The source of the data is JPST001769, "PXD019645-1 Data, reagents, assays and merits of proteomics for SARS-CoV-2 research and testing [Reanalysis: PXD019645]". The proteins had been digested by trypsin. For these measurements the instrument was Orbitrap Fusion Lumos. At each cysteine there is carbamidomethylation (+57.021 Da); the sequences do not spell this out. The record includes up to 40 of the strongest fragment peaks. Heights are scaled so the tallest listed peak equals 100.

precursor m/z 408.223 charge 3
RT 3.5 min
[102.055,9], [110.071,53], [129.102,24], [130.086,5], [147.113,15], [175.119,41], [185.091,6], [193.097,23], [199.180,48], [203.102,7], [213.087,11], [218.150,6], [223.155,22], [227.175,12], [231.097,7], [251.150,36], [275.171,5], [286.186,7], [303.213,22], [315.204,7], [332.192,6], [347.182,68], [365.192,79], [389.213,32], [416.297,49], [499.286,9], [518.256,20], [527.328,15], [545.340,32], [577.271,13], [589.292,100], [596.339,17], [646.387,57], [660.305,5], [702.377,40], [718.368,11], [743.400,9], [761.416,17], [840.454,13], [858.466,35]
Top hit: HLNPDTELKR (prob. 99%)
Modified residues: none
Molecular formula: C52H87N17O17
Backbone bonds with an ion: 8 of 9
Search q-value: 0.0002
Order not fixed by the main ion series: H1-L2
Peaks accounted for:
102.055  E immonium
110.071  H immonium
175.119  y(1)
185.091  internal PD-CO
203.102  internal TE-CO
213.087  internal PD
223.155  a(2)
231.097  internal TE
251.150  b(2)
286.186  y(2)-NH3
303.213  y(2)
347.182  b(3)-H2O
365.192  b(3)
416.297  y(3)
527.328  y(4)-H2O
545.340  y(4)
577.271  b(5)
646.387  y(5)
660.305  b(6)-H2O
743.400  y(6)-H2O
761.416  y(6)
840.454  y(7)-H2O
858.466  y(7)